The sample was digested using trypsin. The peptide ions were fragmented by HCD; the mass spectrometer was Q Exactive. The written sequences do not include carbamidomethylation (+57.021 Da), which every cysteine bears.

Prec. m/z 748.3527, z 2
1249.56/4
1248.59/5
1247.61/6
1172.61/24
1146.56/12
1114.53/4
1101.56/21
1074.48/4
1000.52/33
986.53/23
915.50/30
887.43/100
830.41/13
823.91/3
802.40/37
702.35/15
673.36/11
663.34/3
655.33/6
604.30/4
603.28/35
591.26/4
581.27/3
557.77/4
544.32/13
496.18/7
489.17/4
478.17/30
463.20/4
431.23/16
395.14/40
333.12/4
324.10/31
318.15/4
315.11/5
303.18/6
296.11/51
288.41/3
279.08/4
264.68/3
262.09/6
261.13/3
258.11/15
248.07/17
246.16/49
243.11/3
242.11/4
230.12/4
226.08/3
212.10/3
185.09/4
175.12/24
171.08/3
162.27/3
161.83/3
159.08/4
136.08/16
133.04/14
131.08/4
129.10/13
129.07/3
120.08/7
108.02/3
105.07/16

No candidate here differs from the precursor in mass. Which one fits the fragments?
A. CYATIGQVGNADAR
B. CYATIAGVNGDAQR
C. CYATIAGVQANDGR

Candidate A.

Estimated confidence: firm, 99%
Peak assignments: a1 at 133.04, immonium Y at 136.08, y1 at 175.12, int. GNA at 243.11, y2 at 246.16, int. ADA at 258.11, a2 at 296.11, b2 at 324.10, b3 at 395.14, b4-H2O at 478.17, b4 at 496.18, b5-H2O at 591.26, y6 at 603.28, y7 at 702.35, y8 at 830.41, y9 at 887.43, y10 at 1000.52, y11 at 1101.56, y12 at 1172.61